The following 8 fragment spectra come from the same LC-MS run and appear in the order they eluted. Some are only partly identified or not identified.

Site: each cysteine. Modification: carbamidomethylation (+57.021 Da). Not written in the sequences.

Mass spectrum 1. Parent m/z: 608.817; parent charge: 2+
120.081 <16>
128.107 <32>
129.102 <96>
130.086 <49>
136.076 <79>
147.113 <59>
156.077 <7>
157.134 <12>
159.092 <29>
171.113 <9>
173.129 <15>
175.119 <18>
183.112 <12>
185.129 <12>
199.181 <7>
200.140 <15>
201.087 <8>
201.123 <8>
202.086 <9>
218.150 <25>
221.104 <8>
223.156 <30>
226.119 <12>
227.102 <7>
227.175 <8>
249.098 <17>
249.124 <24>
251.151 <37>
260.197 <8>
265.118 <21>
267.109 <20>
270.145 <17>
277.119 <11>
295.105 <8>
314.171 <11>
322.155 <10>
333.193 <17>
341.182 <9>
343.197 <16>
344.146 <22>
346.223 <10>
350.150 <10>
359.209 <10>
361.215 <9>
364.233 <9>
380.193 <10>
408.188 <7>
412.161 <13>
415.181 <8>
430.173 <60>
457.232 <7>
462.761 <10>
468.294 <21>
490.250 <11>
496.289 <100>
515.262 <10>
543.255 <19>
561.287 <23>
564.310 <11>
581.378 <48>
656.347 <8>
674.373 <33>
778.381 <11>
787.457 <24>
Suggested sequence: YEHLIAEE[+14.0157]AK 0.85
Modified residues: methylation on E8
Intensity explained: 49%
Backbone bonds with an ion: 7 of 9
Source protein: Oligopeptide/dipeptide ABC transporter, periplasmic peptide-binding protein, putative (TDE_0985, Q73P15)
Species: Treponema denticola
Neutral mass: 1215.619 Da
Assignments:
y1-H2O 129.102
imm(Y) 136.076
b3 430.173
y1 147.113
y1-NH3 130.086
y6 674.373
y2 218.150
y7 787.457
y5 561.287
internal-AEE[+14.0157] 344.146
a2 265.118
b4 543.255
y3-H2O 343.197
y2-H2O 200.140
b3-H2O 412.161
internal-IAE 314.171
y4 490.250
internal-EHL 380.193
y8²⁺ 462.761
a4 515.262
internal-HLI 364.233
internal-AEE[+14.0157]A 415.181
y2-NH3 201.123
b5 656.347
internal-IAEE[+14.0157] 457.232

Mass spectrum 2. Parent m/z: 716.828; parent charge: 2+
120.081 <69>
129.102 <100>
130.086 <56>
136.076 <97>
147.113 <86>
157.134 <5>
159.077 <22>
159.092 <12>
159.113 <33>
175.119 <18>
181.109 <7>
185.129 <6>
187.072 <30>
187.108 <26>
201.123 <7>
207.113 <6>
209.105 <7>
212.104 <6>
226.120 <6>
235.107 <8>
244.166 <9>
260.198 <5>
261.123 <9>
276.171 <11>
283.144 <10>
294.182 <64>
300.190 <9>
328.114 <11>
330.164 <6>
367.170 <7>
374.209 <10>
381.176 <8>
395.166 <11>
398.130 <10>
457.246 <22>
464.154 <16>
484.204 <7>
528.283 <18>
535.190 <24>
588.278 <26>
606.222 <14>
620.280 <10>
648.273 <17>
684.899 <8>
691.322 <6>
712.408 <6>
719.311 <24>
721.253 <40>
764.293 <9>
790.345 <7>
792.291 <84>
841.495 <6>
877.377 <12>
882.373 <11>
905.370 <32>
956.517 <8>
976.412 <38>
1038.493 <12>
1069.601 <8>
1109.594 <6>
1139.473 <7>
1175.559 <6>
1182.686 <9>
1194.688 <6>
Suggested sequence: DAAHD[-18.0106]GGDAIAYFK 0.60 / DAAHDGGD[-18.0106]AIAYFK 0.25
The doubt is over which residue is modified.
Source protein: Flagellar filament outer layer protein (flaA, Q73M00)
Species: Treponema denticola
Neutral mass: 1431.641 Da
Assignments (first sequence):
y1-H2O 129.102
imm(Y) 136.076
y1 147.113
b9 792.291
imm(F) 120.081
y2 294.182
y1-NH3 130.086
b8 721.253
b11 976.412
b10 905.370
b2 187.072
y11²⁺ 588.278
y3 457.246
a2 159.077
y4 528.283
b7 606.222
y10 1038.493
a10 877.377
y2-H2O 276.171
b4 395.166
a9 764.293
internal-AY 235.107
internal-AH-CO 181.109
a4 367.170
internal-AH 209.105
b12 1139.473
internal-AY-CO 207.113
internal-AI 185.129
y6 712.408
y11 1175.559
internal-AI-CO 157.134

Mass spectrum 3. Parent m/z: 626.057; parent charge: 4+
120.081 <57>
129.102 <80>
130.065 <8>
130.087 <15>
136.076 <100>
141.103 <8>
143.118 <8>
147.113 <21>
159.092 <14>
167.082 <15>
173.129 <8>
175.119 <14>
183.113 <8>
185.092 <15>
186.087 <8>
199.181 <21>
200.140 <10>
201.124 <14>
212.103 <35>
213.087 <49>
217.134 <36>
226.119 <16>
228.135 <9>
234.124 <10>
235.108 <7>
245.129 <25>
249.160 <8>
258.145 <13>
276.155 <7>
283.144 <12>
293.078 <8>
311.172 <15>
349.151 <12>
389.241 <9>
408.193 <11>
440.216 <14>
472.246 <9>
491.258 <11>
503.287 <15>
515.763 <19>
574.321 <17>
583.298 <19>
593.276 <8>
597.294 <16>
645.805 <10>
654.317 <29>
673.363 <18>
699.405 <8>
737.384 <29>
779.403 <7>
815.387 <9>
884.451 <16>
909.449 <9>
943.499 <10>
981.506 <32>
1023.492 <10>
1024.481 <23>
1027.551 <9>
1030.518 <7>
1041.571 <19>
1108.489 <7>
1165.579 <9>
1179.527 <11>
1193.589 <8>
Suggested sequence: KALMRPMDSYNPDPFYANLEK with an M+1 precursor 0.99
Modified residues: none
Intensity explained: 68%
Backbone bonds with an ion: 13 of 20
Source protein: Hydro-lyase, tartrate/fumarate family, alpha subunit (TDE_1520, Q73MI8)
Species: Treponema denticola
Neutral mass: 2500.199 Da (M+1 peak)
Assignments:
imm(Y) 136.076
y1-H2O 129.102
imm(F) 120.081
internal-PD 213.087
internal-PF-CO 217.134
internal-NP 212.103
y8 981.506
y6 737.384
b11²⁺ 654.317
internal-PF 245.129
y1 147.113
b9²⁺ 515.763
y5 574.321
y7 884.451
b10²⁺ 597.294
y4 503.287
y1-NH3 130.087
internal-PD-CO 185.092
y2-H2O 258.145
internal-YAN 349.151
internal-PFY 408.193
y8²⁺ 491.258
b11-NH3²⁺ 645.805
b2 200.140
y3 389.241
b8²⁺ 472.246
internal-NL 228.135
b10 1193.589
internal-AN 186.087
b2-NH3 183.113
internal-PFYAN 593.276
b9 1030.518
internal-YA 235.108
y2 276.155

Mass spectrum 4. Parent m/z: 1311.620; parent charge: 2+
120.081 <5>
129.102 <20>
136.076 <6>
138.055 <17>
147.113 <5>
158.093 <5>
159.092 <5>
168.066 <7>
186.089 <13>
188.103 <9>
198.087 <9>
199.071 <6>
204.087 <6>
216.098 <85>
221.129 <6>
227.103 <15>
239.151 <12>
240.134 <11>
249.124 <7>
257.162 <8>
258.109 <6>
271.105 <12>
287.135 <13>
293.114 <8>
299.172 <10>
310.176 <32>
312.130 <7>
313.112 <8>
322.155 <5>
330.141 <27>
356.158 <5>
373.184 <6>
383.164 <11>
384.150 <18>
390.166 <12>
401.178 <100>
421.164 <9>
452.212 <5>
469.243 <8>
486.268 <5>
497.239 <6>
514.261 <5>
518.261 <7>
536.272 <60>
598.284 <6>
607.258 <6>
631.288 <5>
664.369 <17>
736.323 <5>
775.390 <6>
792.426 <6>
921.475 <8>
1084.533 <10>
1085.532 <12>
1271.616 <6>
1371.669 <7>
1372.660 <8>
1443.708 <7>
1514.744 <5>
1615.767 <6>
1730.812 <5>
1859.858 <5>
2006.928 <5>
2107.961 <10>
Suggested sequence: NTNAITFEDTAATWYEQKPEYK with an M+2 precursor 0.99
Modified residues: none
Intensity explained: 78%
Backbone bonds with an ion: 12 of 21
Source protein: Lipoprotein (TDE_2104, Q73KW3)
Species: Treponema denticola
Neutral mass: 2621.225 Da (M+2 peak)
Assignments:
b4 401.178
b2 216.098
y4 536.272
y2 310.176
b3 330.141
y1-H2O 129.102
b4-NH3 384.150
y5 664.369
internal-PE 227.103
internal-TNA 287.135
internal-NA 186.089
y8+i 1085.532
internal-PEY 390.166
b4-H2O 383.164
y8 1084.533
internal-NAI 299.172
b2-H2O 198.087
a2 188.103
internal-QK 257.162
y7 921.475
b3-NH3 313.112
internal-YE 293.114
b3-H2O 312.130
y4-H2O 518.261
internal-TF 249.124
y10 1371.669
imm(Y) 136.076
b5-NH3 497.239
a4 373.184
y6 792.426
b2-NH3 199.071
internal-TF-CO 221.129
b6-NH3 598.284
internal-EQ 258.109
b5 514.261
imm(F) 120.081
y1 147.113
internal-NA-CO 158.093
a5 486.268
imm(W) 159.092

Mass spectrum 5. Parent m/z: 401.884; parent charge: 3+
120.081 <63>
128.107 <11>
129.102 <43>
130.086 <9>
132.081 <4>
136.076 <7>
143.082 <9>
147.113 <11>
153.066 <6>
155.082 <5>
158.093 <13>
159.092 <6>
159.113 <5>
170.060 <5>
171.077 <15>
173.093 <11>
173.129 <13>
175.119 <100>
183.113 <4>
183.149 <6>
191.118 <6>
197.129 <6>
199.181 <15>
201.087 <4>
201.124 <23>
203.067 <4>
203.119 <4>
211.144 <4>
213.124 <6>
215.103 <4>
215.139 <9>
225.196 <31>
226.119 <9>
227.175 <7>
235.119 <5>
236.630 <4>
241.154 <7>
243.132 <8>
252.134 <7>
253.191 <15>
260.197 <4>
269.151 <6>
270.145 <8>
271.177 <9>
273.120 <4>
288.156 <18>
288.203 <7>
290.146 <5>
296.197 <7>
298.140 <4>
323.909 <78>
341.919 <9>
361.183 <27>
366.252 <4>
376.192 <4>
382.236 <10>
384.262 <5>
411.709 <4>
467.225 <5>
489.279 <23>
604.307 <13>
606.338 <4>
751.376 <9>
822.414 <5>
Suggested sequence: [+26.0157]-ILEAFDKADR 0.85
Modified residues: an acetaldehyde adduct on the N-terminus
Intensity explained: 46%
Backbone bonds with an ion: 8 of 9
Source protein: Lipoprotein, putative (TDE_0939, Q73P60)
Species: Treponema denticola
Neutral mass: 1202.630 Da
Assignments:
y1 175.119
imm(F) 120.081
a2 225.196
y3 361.183
y4 489.279
b2 253.191
y5 604.307
y1-NH3 158.093
internal-EA-CO 173.093
b3 382.236
y6 751.376
internal-LE-CO 215.139
internal-LE 243.132
y7 822.414
y8-H2O²⁺ 467.225
y2 290.146
internal-EA 201.087
y6²⁺ 376.192
y7²⁺ 411.709
y2-NH3 273.120
y4-NH3²⁺ 236.630

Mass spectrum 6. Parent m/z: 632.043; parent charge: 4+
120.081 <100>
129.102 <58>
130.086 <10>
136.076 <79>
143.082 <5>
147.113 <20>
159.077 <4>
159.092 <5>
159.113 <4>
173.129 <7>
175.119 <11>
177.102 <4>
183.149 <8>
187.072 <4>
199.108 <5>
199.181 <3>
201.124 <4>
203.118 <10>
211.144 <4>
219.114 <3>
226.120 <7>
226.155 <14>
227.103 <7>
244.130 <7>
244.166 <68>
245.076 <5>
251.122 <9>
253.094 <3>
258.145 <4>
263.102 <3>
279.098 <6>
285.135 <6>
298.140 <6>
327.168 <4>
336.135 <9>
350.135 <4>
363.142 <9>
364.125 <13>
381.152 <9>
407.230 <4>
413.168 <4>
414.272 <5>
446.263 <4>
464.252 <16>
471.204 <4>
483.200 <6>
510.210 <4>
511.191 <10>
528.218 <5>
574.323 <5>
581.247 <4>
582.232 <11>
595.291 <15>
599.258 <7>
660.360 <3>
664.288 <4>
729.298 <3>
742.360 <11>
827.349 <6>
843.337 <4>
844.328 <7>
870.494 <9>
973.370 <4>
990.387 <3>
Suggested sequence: QDHFAFDEYSVKDTVFMGYPK with an M+1 precursor 0.99
Modified residues: none
Intensity explained: 77%
Backbone bonds with an ion: 10 of 20
Source protein: Probable ATP-binding protein YbiT (TDE_1592, Q73MB7)
Species: Treponema denticola
Neutral mass: 2524.143 Da (M+1 peak)
Assignments:
imm(F) 120.081
imm(Y) 136.076
y2 244.166
y1-H2O 129.102
y1 147.113
y4 464.252
y5 595.291
y2-H2O 226.155
b3-NH3 364.125
b5-NH3 582.232
y6 742.360
b4-NH3 511.191
y1-NH3 130.086
internal-FMG 336.135
b3 381.152
b3-H2O 363.142
internal-KD 244.130
internal-TV-CO 173.129
b5 599.258
b7-NH3 844.328
internal-HF 285.135
internal-DE 245.076
b4 528.218
internal-TV 201.124
b7-H2O 843.337
b8-NH3 973.370
b4-H2O 510.210
b5-H2O 581.247
y3 407.230
internal-FD 263.102
internal-FA 219.114
b6-NH3 729.298
b8 990.387
internal-DH 253.094

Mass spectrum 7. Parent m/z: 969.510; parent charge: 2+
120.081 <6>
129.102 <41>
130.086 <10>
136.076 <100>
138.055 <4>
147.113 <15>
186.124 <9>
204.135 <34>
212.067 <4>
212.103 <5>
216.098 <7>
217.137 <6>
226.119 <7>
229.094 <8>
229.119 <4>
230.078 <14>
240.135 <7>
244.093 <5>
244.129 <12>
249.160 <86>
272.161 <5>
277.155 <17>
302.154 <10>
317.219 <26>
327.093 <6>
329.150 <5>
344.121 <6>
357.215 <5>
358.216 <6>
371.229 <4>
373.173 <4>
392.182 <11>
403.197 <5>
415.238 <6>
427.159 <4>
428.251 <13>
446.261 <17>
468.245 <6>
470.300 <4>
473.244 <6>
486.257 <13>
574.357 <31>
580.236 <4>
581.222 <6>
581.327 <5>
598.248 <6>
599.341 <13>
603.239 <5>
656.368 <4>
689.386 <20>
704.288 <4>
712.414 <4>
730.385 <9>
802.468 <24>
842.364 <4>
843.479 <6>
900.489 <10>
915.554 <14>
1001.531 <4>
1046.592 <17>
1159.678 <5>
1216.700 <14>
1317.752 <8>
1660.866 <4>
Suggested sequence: YIDNNTGLMILDKELGK with an M+1 precursor 0.99
Modified residues: none
Intensity explained: 82%
Backbone bonds with an ion: 14 of 16
Source protein: Ferritin (TDE_0449, Q73QJ4)
Species: Treponema denticola
Neutral mass: 1937.005 Da (M+1 peak)
Assignments:
imm(Y) 136.076
a2 249.160
y1-H2O 129.102
y2 204.135
y5 574.357
y3 317.219
y7 802.468
y6 689.386
b2 277.155
y9 1046.592
y4 446.261
y1 147.113
y11 1216.700
y8 915.554
internal-DN 230.078
y4-H2O 428.251
internal-LDKE 486.257
internal-DK 244.129
b3 392.182
y1-NH3 130.086
internal-GLM 302.154
y2-H2O 186.124
internal-NN 229.094
y12 1317.752
internal-NT 216.098
internal-GLMI 415.238
internal-DNN 344.121
internal-LMI 358.216
internal-MILD 473.244
internal-LDK 357.215
internal-TGL 272.161
y10 1159.678
b5-NH3 603.239
internal-DKE 373.173
internal-ID 229.119
internal-KEL 371.229
y15 1660.866
internal-ILDK 470.300
b6-NH3 704.288

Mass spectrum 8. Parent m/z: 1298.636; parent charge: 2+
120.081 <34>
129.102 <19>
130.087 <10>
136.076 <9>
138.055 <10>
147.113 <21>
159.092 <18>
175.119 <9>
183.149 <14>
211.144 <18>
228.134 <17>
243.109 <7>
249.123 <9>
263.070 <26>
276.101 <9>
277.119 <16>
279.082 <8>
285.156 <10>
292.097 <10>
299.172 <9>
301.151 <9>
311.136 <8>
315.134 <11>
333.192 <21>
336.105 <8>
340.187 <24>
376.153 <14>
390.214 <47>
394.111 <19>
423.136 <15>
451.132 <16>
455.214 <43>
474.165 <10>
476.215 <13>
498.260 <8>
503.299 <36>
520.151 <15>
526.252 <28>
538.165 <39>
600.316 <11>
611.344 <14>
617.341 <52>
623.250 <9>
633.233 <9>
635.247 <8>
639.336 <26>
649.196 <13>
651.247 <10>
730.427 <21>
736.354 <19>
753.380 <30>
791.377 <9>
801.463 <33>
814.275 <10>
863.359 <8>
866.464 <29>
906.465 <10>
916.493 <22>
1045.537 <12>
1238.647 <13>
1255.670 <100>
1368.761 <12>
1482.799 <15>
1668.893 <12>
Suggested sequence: FESGMM[+15.9949]DLSVNIPLEDALNLGWK with an M+1 precursor 0.60 / FESGM[+15.9949]MDLSVNIPLEDALNLGWK with an M+1 precursor 0.35
The doubt is over which residue is modified.
Source protein: V-type ATP synthase beta chain (atpB, Q73M29)
Species: Treponema denticola
Neutral mass: 2595.257 Da (M+1 peak)
Assignments (first sequence):
y11 1255.670
y5 617.341
y3 390.214
internal-PLED 455.214
y4 503.299
imm(F) 120.081
y7 801.463
internal-PLEDA 526.252
internal-PLEDAL 639.336
internal-M[+15.9949]D 263.070
internal-PLE 340.187
y8 916.493
y1 147.113
y2 333.192
y6 730.427
y1-H2O 129.102
internal-MM[+15.9949]D 394.111
internal-IP 211.144
imm(W) 159.092
internal-NI 228.134
internal-GMM[+15.9949]D 451.132
b2 277.119
y13 1482.799
internal-SGMM[+15.9949] 423.136
internal-M[+15.9949]DL 376.153
internal-IP-CO 183.149
y11-NH3 1238.647
y9 1045.537
y15 1668.893
y12 1368.761
y5-NH3 600.316
y1-NH3 130.087
b7 814.275
internal-NLG 285.156
a2 249.123
internal-SVN 301.151
internal-SGM 276.101
internal-ALN 299.172
b8-CH4SO 863.359
internal-MM[+15.9949] 279.082
b6-CH4SO 635.247
internal-GMM[+15.9949] 336.105

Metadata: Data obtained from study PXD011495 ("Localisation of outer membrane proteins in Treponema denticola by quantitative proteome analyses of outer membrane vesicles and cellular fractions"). The sample analysed here came from Treponema denticola ATCC 35405. Sample conditions: strain: ATCC 35405. Digestion was done with trypsin. How were the spectra acquired? On Q Exactive, using HCD.